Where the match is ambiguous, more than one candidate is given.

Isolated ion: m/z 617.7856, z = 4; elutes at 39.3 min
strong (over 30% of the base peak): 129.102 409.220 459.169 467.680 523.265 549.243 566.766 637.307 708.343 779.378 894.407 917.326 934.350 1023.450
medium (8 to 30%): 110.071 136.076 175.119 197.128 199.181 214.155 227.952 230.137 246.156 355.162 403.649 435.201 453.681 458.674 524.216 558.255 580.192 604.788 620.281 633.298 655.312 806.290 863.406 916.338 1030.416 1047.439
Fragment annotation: no ion series assigned
Leading candidate: unknown
Neutral mass: 2467.113 Da

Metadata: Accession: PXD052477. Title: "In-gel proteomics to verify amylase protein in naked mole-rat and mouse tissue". The study's record names Mus musculus and Heterocephalus glaber. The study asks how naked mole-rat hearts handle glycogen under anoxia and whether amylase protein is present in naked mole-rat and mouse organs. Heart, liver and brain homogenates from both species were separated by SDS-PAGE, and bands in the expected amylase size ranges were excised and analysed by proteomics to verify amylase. Recorded for this sample: extract: in-gel tryptic digest. Digest: trypsin. Fragmentation was carried out by HCD, with Orbitrap Exploris 480 as the instrument.